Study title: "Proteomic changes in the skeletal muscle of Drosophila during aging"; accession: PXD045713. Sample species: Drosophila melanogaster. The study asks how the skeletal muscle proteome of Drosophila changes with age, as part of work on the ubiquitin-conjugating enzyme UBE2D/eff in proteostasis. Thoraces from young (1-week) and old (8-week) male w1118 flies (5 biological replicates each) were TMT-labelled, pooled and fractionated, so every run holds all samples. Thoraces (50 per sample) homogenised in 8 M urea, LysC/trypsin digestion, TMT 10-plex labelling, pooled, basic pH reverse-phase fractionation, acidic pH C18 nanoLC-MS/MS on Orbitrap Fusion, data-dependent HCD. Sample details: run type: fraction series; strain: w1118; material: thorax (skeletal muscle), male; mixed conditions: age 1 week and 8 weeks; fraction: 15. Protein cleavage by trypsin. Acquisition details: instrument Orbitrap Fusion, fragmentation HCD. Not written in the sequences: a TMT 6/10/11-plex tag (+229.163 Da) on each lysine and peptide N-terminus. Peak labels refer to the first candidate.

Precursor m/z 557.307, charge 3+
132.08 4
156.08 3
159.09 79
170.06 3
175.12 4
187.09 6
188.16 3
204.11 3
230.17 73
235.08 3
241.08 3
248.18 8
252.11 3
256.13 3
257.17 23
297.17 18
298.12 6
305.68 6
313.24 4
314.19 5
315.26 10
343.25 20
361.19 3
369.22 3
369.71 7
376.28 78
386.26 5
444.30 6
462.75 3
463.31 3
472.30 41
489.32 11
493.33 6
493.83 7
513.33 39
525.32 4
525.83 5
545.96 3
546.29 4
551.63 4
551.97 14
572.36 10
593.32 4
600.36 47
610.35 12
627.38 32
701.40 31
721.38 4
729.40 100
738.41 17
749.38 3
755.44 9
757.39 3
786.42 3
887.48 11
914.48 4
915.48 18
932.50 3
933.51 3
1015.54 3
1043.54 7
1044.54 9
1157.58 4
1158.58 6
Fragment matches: 159.09 immonium W | 230.17 whole tag | 252.11 NH internal | 257.17 y2^2+ | 305.68 y3-17^2+ | 314.19 y3^2+ | 315.26 a1 | 343.25 b1 | 369.71 y4-17^2+ | 376.28 y1 | 444.30 a2 | 462.75 y5-17^2+ | 472.30 b2 | 513.33 y2 | 551.63 p-17^3+ | 572.36 a3 | 600.36 b3 | 610.35 y3-17 | 627.38 y3 | 701.40 a4 | 729.40 b4 | 738.41 y4-17 | 755.44 y4 | 887.48 a5 | 915.48 b5 | 1015.54 a6 | 1043.54 b6 | 1044.54 b6 M+1 | 1157.58 b7
Putative peptide: LEQEWQNHK, 99%
Modified residues: only the fixed ones
Taxon: Drosophila melanogaster